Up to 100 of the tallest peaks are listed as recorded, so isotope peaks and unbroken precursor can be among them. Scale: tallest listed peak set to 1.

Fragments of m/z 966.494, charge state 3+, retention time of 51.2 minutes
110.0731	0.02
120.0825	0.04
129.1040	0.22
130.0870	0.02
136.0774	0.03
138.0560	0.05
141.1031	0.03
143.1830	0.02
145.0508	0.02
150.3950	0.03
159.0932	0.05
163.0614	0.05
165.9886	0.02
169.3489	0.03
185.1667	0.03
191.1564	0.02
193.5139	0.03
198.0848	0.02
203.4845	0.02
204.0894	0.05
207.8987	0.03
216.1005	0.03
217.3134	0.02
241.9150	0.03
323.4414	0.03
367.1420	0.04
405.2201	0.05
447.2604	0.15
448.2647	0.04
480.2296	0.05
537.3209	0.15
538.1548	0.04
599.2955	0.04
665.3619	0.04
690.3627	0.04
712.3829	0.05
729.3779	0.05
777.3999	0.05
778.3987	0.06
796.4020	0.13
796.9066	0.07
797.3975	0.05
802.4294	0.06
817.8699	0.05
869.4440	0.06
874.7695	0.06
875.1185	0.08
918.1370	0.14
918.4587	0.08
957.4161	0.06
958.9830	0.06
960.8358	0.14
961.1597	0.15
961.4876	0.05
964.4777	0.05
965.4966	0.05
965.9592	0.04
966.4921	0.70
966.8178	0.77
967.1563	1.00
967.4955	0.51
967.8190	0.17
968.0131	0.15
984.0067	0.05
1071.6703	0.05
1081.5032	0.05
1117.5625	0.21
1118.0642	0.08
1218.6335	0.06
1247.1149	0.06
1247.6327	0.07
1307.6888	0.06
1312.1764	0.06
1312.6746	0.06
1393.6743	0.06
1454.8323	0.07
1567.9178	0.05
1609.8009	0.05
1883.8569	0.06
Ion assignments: 110.0731 (imm. H); 120.0825 (imm. F); 129.1040 (y1-H2O); 130.0870 (y1-NH3); 136.0774 (imm. Y); 159.0932 (imm. W); 405.2201 (b3); 599.2955 (y4); 665.3619 (b5); 712.3829 (y5); 796.4020 (y13^2); 796.9066 (y13^2 isotope); 802.4294 (b6); 874.7695 (y21^3); 960.8358 (parent-NH3^3); 966.4921 (parent^3); 1218.6335 (b20^2); 1247.1149 (y20^2)
Putative IDs:
  FKEFIHYLLDSHRPVGMDIHWEK [90%]
Chemical formula: C136H197N35O34S
Theoretical neutral mass: 2896.4483 Da
Bonds covered: 8 of 22
Protein match: Carbohydrate sulfotransferase 9 (CHST9, Q7L1S5)
Position in protein: 330-352
Species: Homo sapiens
Residues whose order the peaks leave open: F1-K2, F4-I5, Y7-D10, S11-D18, W21-K23

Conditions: The analysed material came from Homo sapiens. Protease: trypsin. Fragment ions were generated by HCD.